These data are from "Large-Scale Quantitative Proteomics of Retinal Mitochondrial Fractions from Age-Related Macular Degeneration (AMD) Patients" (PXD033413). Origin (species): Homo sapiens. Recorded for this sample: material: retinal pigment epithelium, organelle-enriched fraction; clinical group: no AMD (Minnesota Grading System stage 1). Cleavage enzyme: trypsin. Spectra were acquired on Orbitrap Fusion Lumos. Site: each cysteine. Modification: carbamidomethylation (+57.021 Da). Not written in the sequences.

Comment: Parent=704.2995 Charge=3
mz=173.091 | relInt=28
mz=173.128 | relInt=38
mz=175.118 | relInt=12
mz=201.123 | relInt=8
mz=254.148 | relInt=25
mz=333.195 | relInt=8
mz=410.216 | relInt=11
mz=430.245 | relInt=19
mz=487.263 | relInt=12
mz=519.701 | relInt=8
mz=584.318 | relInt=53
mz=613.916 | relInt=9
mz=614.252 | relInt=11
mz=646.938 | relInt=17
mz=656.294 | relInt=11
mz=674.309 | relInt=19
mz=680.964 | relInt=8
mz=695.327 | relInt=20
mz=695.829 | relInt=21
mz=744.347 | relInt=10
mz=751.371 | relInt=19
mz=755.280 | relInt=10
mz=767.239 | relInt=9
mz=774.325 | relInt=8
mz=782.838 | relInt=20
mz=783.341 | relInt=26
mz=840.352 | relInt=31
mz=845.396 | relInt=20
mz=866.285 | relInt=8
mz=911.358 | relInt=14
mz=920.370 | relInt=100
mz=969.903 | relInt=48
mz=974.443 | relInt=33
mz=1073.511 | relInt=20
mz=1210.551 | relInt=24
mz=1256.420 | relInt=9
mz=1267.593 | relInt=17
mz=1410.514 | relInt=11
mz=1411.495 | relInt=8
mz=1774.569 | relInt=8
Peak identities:
| m/z | ion |
|---|---|
| 333.195 | y2 +WK |
| 430.245 | y3 +P |
| 487.263 | y4 +G |
| 584.318 | y5 +P |
| 744.347 | y6 +C |
| 845.396 | y7 +T |
| 974.443 | y8 +E |
| 1073.511 | y9 +V |
| 1210.551 | y10 +H |
| 1267.593 | y11 +G |
| 782.838 | y13++ +CH |
| 840.352 | y14++ +D |
| 920.370 | y15++ +C |
| 613.916 | y15+++ |
| 969.903 | y16++ +V |
| 646.938 | y16+++ |
| 173.091 | b2 +AT |
| 519.701 | b9++ |
| 774.325 | y13-NH3++ |
| 911.358 | y15-H2O++ |
| 254.148 | b3-H2O |
| 755.280 | b13-H2O++ |
| 173.128 | internal TV-CO |
| 201.123 | internal TV |
| 614.252 | y15+++ M+1 |
| 783.341 | y13++ M+1 |
Candidate peptides:
1. ATVCDCHGHVETCPGPWK (almost certain, 99%)
Mods: only the fixed ones; Calculated monoisotopic mass: 2109.8819 Da; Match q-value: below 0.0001; Residues the ladder does not order: A1-T2, C6-H7, W17-K18